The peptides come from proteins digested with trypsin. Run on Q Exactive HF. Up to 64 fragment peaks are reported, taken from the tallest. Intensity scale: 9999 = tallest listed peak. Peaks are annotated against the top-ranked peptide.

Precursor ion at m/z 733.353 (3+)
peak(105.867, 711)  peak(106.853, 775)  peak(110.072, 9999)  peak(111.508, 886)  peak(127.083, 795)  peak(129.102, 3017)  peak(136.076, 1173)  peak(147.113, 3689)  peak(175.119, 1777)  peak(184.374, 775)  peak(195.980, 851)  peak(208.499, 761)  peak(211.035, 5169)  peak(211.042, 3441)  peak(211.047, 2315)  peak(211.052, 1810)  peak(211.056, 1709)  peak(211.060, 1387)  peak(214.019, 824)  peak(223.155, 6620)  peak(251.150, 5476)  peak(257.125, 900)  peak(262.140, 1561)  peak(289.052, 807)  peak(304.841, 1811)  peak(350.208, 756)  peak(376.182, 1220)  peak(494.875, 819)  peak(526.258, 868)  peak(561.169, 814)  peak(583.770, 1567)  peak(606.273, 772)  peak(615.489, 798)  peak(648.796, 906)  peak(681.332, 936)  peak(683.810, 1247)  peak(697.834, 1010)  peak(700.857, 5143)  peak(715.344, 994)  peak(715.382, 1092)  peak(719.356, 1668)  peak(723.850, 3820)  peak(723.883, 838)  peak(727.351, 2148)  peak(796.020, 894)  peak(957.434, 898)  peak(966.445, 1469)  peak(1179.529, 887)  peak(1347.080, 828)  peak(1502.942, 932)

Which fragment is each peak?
{"y1 +K": 147.11, "y2 +D": 262.14, "y3 +N": 376.18, "y5 +TE": 606.27, "y6 +L": 719.36, "b2 +HI": 251.15, "b6": 727.35, "b10^2": 583.77, "b12^2 +EA": 683.81, "y1-18": 129.10, "a2": 223.16, "internal-QQ": 257.13, "imm. H": 110.07, "imm. Y": 136.08}

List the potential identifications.
HIQQYGTNHSEAILTENDK (99%)

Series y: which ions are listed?
y1, y2, y3, y5 and y6.

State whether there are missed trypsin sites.
None.

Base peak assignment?
Ion: imm. H. m/z: 110.072. Corresponds to the immonium ion of histidine.